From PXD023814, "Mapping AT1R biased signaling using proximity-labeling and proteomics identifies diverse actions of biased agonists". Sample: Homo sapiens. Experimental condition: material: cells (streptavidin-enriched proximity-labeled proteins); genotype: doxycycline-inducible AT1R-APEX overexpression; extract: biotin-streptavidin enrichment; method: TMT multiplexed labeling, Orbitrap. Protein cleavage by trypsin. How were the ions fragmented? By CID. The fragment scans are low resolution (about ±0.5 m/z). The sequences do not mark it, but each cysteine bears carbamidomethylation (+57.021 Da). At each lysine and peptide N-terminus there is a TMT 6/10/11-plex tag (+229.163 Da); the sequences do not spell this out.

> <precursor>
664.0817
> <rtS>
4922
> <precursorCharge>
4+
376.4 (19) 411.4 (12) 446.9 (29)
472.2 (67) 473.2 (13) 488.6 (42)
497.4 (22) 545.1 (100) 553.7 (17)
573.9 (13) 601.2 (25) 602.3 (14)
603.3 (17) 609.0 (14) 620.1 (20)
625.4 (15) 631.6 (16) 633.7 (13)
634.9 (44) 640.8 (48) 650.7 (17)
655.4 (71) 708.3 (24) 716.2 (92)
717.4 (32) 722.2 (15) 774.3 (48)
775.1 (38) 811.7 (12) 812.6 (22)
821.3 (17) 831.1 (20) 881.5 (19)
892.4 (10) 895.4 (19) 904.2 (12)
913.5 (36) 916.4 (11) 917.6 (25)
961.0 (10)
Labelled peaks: 472.2 = y4, 473.2 = y4 isotope, 601.2 = y5, 708.3 = b4, 716.2 = y6, 717.4 = y6 isotope, 774.3 = y13²⁺, 811.7 = b12²⁺, 821.3 = b5, 831.1 = y14²⁺, 881.5 = y15²⁺, 892.4 = b6, 916.4 = y8
Proposed sequence: YESVIATLCENLDSLDEPEAR (0.90)
PTMs: only the fixed ones | Elemental formula: C110[13C]4H182N27[15N]O42S | Intensity explained: 35% | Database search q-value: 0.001 | Precursor neutral mass: 2652.298 Da | Residues whose order the peaks leave open: Y1-V4, C9-L12, S14-L15, P18-R21